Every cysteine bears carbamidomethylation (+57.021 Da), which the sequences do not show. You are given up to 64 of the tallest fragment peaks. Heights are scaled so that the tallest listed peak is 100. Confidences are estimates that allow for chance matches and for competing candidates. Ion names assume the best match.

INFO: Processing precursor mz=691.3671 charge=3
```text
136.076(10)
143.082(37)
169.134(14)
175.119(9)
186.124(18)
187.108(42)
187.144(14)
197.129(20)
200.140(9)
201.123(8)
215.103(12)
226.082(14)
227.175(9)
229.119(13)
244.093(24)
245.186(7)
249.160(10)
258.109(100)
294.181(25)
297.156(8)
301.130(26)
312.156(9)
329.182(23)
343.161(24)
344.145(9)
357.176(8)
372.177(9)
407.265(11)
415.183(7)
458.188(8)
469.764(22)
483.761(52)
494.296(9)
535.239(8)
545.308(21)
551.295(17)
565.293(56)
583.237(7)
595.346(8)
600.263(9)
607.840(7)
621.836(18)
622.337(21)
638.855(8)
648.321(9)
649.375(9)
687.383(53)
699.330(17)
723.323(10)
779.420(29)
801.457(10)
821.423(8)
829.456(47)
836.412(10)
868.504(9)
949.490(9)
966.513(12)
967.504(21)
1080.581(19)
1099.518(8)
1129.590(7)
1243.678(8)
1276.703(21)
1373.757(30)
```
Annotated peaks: y2 245.186 | y4 545.308 | y6 779.420 | y8 967.504 | y9 1080.581 | y11 1276.703 | y11++ 638.855 | y12 1373.757 | y12++ 687.383 | b2 143.082 | b3 258.109 | b4 357.176 | b6 600.263 | b7 699.330 | y2-H2O 227.175 | y8-H2O 949.490 | b6-NH3 583.237 | a4 329.182 | internal VPP 294.181 | internal VEN 343.161 | internal DVE 344.145 | internal PHH 372.177 | internal PPVI 407.265 | internal ADVE 415.183 | internal DVEN 458.188 | internal PPVIS 494.296 | internal PHHY 535.239 | internal PPVIST 595.346 | internal PHHYL 648.321 | imm. Y 136.076
Proposed peptides:
- AADVENVPPVISTPHHYLI, probability 0.99
Elemental formula: C95H146N24O28 | Calculated monoisotopic mass: 2071.0738 Da | Precursor error: +2.7 ppm | Bond coverage: 11 of 18 | Protein: AP-3 complex subunit mu-1 (AP3M1, Q9Y2T2) | Residues whose order the peaks leave open: E5-N6, P9-V10, S12-T13, P14-H15, H16-Y17

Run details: Organism of origin: Homo sapiens. Sample details: clinical group: histologically normal; time: adult; material: monocytes; extract: basic reversed-phase peptide fractionation; method: basic reversed-phase fractionation, LTQ Orbitrap Elite; fraction: 27. Precursor fragmentation: HCD.